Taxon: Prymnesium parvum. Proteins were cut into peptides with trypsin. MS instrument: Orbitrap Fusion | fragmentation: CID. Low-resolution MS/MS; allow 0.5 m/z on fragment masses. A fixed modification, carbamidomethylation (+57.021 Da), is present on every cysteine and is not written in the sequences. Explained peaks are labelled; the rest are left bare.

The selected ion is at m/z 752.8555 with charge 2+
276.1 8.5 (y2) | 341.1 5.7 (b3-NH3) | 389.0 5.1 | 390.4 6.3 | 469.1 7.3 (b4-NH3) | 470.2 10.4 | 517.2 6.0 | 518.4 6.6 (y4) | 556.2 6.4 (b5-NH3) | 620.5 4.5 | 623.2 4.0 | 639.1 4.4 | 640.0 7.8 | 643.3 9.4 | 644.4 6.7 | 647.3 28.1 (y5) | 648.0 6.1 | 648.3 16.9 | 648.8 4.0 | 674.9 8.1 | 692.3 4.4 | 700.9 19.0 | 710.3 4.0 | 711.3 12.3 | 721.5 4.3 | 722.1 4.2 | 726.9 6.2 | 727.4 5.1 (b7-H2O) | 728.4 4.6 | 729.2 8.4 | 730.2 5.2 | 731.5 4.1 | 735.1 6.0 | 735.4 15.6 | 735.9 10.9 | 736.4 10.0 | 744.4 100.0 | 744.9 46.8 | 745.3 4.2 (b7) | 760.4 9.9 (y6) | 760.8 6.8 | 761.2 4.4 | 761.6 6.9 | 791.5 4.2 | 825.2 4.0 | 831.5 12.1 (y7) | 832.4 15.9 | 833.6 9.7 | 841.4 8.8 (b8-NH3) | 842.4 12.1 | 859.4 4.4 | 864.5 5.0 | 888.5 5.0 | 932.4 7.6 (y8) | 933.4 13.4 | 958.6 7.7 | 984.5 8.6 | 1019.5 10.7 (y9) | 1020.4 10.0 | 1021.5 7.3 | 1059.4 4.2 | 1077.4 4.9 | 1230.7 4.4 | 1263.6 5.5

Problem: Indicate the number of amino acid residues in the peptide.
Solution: The peptide has 13 residues.

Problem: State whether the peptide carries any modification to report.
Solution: Nope.

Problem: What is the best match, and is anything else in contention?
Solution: {"QNDQSTAIEEIEK": "99%"}